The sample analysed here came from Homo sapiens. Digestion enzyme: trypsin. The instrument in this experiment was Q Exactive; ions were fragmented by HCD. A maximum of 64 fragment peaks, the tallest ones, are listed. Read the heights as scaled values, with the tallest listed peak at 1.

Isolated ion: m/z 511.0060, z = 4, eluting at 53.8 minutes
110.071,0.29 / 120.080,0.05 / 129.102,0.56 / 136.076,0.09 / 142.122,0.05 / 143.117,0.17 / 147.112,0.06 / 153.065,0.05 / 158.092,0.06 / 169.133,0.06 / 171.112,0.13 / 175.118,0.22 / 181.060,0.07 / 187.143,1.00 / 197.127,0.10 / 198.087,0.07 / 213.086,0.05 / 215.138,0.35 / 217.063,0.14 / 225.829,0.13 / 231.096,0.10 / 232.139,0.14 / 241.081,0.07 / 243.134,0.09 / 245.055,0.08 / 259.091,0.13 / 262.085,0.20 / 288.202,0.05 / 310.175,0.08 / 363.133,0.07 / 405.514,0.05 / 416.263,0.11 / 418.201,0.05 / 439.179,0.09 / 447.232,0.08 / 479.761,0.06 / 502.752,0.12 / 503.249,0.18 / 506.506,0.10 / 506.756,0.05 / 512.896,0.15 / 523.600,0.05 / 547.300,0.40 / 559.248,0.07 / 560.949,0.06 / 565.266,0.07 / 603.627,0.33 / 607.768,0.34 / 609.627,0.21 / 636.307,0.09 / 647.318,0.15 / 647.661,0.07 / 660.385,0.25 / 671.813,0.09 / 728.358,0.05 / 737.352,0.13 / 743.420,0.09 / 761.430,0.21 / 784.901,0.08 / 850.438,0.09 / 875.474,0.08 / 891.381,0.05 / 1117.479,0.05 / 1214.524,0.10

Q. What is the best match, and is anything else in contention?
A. {"TLEELLKPPEDEAEHYK": 0.99}

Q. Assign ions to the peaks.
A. a2 = 187.143, y1-H2O = 129.102, b2 = 215.138, y10^2 = 607.768, immonium H = 110.071, y15^3 = 609.627, y5 = 647.318, y10 = 1214.524, p-H2O^4 = 506.506, b2-H2O = 197.127, int. PPED = 439.179, immonium Y = 136.076, y11^2 = 671.813, y2 = 310.175, y3 = 447.232, y13^2 = 784.901, y9^2 = 559.248, y1 = 147.112, p-NH3^4 = 506.756, y9 = 1117.479, y7 = 891.381, y12^2 = 728.358, y10^3 = 405.514, y13^3 = 523.600

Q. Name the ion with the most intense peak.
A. Peak m/z 187.143 -> a2: the first 2 residues (TL), charge 1+, minus CO.

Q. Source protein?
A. Transcriptional adapter 3 (TADA3, O75528), residues 172 to 188.

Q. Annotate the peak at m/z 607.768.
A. For m/z 607.768, the assignment is y10^2: the last 10 residues (PPEDEAEHYK), charge 2+.